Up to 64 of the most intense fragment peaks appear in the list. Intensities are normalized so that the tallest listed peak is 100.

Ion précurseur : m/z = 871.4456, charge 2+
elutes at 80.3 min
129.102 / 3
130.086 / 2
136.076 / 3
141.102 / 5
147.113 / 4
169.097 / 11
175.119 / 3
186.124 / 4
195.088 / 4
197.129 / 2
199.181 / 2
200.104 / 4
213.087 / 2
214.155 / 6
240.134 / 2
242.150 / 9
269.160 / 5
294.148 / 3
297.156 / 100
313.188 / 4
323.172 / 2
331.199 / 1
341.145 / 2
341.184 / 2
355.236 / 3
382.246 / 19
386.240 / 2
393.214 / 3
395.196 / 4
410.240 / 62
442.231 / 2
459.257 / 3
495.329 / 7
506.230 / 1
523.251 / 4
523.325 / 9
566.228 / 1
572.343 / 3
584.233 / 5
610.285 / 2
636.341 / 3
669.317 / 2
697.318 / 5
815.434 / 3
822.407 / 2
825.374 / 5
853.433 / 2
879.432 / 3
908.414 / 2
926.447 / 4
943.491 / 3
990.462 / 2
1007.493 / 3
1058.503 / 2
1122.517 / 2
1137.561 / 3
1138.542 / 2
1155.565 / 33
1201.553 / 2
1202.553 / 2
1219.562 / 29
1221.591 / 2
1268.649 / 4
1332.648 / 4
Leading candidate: PAQIIPDQGGEIQTM[+15.9949]K [near certain]
Chemical formula: C74H124N20O26S
Share of listed intensity explained: 87%
Bond coverage: 13 of 15
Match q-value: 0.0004
Source protein: WD_REPEATS_REGION domain-containing protein (pwp-1, Q9NAQ2)
Residues: 281-296
Protein's organism: Caenorhabditis elegans
Fragment annotation: 147.113 -> y(1), 294.148 -> y(2), 395.196 -> y(3), 523.251 -> y(4), 636.341 -> y(5), 822.407 -> y(7), 879.432 -> y(8), 1007.493 -> y(9), 1122.517 -> y(10), 1219.562 -> y(11), 610.285 -> y(11)++, 1332.648 -> y(12), 169.097 -> b(2), 297.156 -> b(3), 410.240 -> b(4), 523.325 -> b(5), 129.102 -> y(1)-H2O, 130.086 -> y(1)-NH3, 331.199 -> y(3)-CH4SO, 459.257 -> y(4)-CH4SO, 506.230 -> y(4)-NH3, 572.343 -> y(5)-CH4SO, 943.491 -> y(9)-CH4SO, 990.462 -> y(9)-NH3, 1155.565 -> y(11)-CH4SO, 1201.553 -> y(11)-H2O, 1268.649 -> y(12)-CH4SO, 393.214 -> b(4)-NH3, 141.102 -> a(2), 269.160 -> a(3), 382.246 -> a(4), 495.329 -> a(5), 200.104 -> int. AQ, 213.087 -> int. PD, 214.155 -> int. QI-CO, 242.150 -> int. QI, 313.188 -> int. AQI, 341.145 -> int. PDQ, 355.236 -> int. QII, 584.233 -> int. PDQGGE, 1202.553 -> y(11)-H2O isotope

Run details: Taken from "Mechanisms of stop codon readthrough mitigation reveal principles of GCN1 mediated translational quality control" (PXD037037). Species in the dataset: Caenorhabditis elegans and Homo sapiens. The enzyme used for digestion was trypsin. MS instrument: Q Exactive HF | fragmentation: HCD.